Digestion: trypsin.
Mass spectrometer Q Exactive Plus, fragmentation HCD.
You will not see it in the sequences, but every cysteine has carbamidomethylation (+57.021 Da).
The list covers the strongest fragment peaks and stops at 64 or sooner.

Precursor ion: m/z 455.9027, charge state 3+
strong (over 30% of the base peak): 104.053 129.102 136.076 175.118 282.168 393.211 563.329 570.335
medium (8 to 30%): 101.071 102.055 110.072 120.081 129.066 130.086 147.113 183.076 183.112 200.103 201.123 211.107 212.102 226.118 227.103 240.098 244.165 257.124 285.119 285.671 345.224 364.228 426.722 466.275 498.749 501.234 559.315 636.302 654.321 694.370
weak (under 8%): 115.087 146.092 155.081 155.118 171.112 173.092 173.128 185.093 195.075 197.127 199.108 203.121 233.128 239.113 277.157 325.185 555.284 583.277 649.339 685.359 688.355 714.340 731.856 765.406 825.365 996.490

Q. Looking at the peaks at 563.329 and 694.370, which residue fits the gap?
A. Between the peaks lies a gap of 131.041, matching methionine (M), for which the residue mass is 131.040.

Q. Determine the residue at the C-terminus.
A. That is arginine (R).

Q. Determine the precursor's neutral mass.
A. From (m/z − 1.00728) × 3 we get 1364.686 Da.

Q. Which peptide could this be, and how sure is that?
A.
1. QQIGSSAMPYKR | very strong

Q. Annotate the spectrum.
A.
563.329 → y4
136.076 → Imm-Y
104.053 → Imm-M
175.118 → y1
282.168 → y4 2+
240.098 → b2-NH3
498.749 → y9 2+
101.071 → a1
654.321 → b7-H2O
694.370 → y5
466.275 → y3
426.722 → y7 2+
257.124 → b2
239.113 → b2-H2O
583.277 → b6-H2O
996.490 → y9
765.406 → y6
171.112 → int. IG

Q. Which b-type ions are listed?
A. b2.